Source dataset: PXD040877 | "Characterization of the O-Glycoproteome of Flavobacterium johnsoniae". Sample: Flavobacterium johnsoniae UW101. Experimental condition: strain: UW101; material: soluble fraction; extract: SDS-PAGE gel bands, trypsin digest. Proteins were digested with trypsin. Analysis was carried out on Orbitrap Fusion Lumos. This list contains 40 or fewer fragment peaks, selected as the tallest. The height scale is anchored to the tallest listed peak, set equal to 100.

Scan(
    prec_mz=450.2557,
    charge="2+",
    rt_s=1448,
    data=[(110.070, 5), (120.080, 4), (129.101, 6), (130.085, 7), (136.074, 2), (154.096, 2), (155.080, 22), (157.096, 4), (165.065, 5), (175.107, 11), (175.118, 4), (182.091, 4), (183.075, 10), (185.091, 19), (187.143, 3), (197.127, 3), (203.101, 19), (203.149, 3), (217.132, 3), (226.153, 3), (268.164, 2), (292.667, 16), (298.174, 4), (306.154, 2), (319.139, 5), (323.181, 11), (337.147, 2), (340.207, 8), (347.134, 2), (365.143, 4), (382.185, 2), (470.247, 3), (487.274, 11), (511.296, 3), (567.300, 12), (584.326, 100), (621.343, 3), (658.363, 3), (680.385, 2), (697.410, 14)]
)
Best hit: TTIPFHR(me2)
Confidence: 85%
Molecular formula: C42H66N12O10
Theoretical neutral mass: 898.5025 Da
Precursor error: -6.3 ppm
Intensity explained: 70%
Backbone bonds with an ion: 5 of 6
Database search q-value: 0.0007
Taxon: Flavobacterium johnsoniae
Precursor neutral mass: 898.497 Da
Annotated peaks: y4 at 584.326, b2-H2O at 185.091, b2 at 203.101, y4 2+ at 292.667, y5 at 697.410, y4-NH3 at 567.300, y3 at 487.274, y2-NH3 at 323.181, a2 at 175.107, y2 at 340.207, immonium H at 110.070, immonium F at 120.080, b3-H2O at 298.174, y1 at 203.149, y3-NH3 at 470.247, int PFH at 382.185, y5-NH3 at 680.385